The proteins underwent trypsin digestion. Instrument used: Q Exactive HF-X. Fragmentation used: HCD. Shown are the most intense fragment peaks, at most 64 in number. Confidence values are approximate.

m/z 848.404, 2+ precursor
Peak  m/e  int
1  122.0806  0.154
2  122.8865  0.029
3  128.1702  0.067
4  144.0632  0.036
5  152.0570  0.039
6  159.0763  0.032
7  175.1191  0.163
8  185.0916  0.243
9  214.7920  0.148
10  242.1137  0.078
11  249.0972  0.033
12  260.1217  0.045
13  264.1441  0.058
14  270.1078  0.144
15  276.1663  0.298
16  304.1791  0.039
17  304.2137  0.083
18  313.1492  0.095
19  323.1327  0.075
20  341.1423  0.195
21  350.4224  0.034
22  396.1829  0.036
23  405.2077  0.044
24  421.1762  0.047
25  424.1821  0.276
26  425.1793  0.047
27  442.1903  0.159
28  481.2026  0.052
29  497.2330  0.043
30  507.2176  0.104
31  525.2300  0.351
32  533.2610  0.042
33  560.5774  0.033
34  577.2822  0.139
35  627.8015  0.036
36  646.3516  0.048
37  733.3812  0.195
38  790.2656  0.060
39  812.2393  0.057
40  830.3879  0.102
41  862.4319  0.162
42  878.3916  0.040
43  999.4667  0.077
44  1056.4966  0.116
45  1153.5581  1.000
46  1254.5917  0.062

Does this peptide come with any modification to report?
Yes, record cyclisation to pyroglutamate on the N-terminus.

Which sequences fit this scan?
[Gln->pyro-Glu]-QASATTPGHESLQETR
Est. probability: 99%
Close rivals: none in contention

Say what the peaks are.
mz,ion
159.08,int AS
175.12,y1
242.11,a3
260.12,int SAT
270.11,b3
276.17,y2
313.15,a4
323.13,b4-18
341.14,b4
405.21,y3
424.18,b5-18
442.19,b5
525.23,b6-18
533.26,y4
577.28,y10(2+)
627.80,y11(2+)
646.35,y5
733.38,y6
862.43,y7
999.47,y8
1056.50,y9
1153.56,y10
1254.59,y11

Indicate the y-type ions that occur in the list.
y1, y2, y3, y4, y5, y6, y7, y8, y9, y10 and y11.

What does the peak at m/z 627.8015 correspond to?
m/z: 627.8015 | Ion: y11(2+) | Description: the last 11 residues (TPGHESLQETR), charge 2+